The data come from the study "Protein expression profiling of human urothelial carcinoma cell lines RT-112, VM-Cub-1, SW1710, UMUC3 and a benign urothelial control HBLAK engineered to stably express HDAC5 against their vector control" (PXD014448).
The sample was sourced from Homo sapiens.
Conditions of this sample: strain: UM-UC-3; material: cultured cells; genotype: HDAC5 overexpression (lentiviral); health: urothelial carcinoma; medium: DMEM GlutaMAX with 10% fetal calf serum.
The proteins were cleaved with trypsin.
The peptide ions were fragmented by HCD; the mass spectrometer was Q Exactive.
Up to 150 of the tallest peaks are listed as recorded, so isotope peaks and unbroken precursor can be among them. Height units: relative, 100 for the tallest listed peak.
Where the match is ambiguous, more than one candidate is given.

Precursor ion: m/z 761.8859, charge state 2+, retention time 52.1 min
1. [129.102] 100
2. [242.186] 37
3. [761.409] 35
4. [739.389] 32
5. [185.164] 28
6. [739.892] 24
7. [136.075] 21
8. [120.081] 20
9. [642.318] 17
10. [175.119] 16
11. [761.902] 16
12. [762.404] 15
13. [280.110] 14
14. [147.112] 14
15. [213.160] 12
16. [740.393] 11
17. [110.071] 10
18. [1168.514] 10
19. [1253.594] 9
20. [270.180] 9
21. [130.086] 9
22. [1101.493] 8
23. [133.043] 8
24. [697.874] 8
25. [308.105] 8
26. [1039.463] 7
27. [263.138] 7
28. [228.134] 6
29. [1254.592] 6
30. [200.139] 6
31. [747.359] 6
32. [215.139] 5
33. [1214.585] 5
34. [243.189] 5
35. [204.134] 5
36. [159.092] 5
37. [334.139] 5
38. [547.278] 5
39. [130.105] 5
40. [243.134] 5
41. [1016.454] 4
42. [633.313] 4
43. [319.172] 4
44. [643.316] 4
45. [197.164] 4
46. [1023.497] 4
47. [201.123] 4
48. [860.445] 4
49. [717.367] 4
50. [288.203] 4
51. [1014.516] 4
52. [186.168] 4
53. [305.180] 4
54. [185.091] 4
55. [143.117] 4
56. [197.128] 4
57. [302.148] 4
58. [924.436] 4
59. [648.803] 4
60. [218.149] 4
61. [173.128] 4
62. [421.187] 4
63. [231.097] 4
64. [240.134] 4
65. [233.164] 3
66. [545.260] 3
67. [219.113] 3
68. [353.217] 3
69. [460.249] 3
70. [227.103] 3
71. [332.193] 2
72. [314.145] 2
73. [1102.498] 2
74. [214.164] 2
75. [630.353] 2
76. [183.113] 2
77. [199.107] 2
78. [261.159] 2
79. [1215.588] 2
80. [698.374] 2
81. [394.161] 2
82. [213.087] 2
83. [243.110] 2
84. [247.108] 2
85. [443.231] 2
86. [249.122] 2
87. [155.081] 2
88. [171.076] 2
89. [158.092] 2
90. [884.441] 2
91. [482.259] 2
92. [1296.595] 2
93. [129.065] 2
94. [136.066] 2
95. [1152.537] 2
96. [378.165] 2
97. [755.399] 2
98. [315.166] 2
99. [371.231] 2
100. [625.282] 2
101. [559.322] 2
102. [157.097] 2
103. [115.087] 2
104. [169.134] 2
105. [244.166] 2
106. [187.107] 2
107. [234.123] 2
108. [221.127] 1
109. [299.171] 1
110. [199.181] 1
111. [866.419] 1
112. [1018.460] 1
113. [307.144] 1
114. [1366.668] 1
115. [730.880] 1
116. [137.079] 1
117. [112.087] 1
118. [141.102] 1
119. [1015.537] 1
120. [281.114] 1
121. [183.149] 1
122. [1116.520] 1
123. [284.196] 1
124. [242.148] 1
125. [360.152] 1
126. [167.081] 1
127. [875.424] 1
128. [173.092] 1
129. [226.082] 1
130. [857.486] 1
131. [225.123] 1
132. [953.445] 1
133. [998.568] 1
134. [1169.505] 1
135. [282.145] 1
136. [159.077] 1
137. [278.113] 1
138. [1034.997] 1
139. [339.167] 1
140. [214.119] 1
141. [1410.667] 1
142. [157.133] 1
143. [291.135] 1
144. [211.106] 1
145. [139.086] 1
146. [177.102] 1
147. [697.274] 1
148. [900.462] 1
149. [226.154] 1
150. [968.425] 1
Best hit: [Carbamidomethyl]-VITEYLNAQESAK - 90%
PTMs: carbamidomethylation on the N-terminus | Formula: C66H107N17O24 | Calculated monoisotopic mass: 1521.7675 Da | Mass error: -6.7 ppm | Matched intensity: 34%
Assignments:
a1	129.102
y1-NH3	130.086
a1 M+1	130.105
imm(Y)	136.075
imm(Y) M+1	137.079
y1	147.112
b1	157.097
y2-H2O	200.139
y2-NH3	201.123
y2	218.149
a2	242.186
a2 M+1	243.189
b2	270.180
int LNA	299.171
y3	305.180
int NAQ	314.145
b3-H2O	353.217
b3	371.231
int TEY	394.161
b4-H2O	482.259
y5-NH3	545.260
y6	633.313
y7	747.359
y8	860.445
y9	1023.497
y10	1152.537
y11	1253.594
y11 M+1	1254.592
y12	1366.668